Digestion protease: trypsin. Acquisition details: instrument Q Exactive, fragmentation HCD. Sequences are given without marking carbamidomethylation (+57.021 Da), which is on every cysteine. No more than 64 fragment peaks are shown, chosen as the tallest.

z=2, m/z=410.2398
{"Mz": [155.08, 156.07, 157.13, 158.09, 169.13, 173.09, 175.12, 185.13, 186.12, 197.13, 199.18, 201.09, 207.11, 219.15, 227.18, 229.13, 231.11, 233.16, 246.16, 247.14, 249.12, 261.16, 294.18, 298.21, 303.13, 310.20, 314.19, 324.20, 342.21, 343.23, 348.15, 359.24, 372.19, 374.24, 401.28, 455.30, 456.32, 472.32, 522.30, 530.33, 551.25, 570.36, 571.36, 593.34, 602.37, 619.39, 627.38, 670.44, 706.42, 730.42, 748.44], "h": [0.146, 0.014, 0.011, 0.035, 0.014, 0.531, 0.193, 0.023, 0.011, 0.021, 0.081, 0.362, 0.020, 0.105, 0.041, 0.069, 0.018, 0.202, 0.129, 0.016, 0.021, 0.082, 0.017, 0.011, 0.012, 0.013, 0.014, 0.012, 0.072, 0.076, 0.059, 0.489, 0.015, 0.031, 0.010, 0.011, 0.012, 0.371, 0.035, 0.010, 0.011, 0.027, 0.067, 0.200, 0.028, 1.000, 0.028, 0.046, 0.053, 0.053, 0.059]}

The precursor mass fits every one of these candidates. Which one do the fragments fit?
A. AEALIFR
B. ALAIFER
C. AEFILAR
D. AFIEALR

Final answer: C, AEFILAR. Matching b and y ions: 5 for A, 3 for B, 9 for C and 3 for D.

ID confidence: secure, 99%
Matched peaks: internal LA-CO = 157.13 | y(1)-NH3 = 158.09 | a(2) = 173.09 | y(1) = 175.12 | internal LA = 185.13 | internal IL-CO = 199.18 | b(2) = 201.09 | internal IL = 227.18 | y(2)-NH3 = 229.13 | internal FI-CO = 233.16 | y(2) = 246.16 | internal FI = 261.16 | internal ILA = 298.21 | y(5)²⁺ = 310.20 | y(3)-NH3 = 342.21 | b(3) = 348.15 | y(3) = 359.24 | internal FIL = 374.24 | y(4)-NH3 = 455.30 | y(4) = 472.32 | y(5)-NH3 = 602.37 | y(5) = 619.39 | y(6)-H2O = 730.42 | y(6) = 748.44